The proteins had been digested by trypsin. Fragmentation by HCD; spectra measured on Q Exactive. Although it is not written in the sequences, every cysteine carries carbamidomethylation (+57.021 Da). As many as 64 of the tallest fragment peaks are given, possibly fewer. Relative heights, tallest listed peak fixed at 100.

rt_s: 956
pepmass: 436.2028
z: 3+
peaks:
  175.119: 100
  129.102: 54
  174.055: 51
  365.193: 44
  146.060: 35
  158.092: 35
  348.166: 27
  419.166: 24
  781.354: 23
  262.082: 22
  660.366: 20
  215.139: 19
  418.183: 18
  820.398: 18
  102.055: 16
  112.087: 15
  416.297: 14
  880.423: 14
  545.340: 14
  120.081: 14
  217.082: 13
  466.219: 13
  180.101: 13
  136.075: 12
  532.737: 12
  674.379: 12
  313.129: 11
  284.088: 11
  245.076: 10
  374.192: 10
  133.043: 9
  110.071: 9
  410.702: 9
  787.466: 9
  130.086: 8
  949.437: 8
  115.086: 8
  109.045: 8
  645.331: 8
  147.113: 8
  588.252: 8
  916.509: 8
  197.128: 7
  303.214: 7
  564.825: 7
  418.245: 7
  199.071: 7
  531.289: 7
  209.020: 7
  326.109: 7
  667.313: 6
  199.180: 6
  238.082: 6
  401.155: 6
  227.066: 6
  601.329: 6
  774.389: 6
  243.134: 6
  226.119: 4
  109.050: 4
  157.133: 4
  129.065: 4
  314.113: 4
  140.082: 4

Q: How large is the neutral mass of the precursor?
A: Taking the proton mass 1.00728 off the m/z and then multiplying by 3 gives 1305.587 Da.

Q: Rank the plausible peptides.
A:
- LEDECS[Formyl]ELKR, probability 0.90

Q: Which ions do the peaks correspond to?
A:
175.119: y(1)
158.092: y(1)-17
660.366: y(5)
215.139: a(2)
820.398: y(6)
102.055: imm(E)
112.087: imm(R-17)
416.297: y(3)
545.340: y(4)
466.219: y(7)-18(2+)
532.737: y(8)(2+)
133.043: imm(C(cam))
410.702: y(6)(2+)
949.437: y(7)
588.252: y(9)-18(2+)
303.214: y(2)
243.134: b(2)

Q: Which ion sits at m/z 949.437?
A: m/z 949.437 is identified as y(7), representing the last 7 residues (ECSELKR), charge 1+.

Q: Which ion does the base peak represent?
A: That peak, m/z 175.119, is y(1): the last residue (R), charge 1+.

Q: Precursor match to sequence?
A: m/z calculated: 436.2030. Resulting error: -0.4 ppm.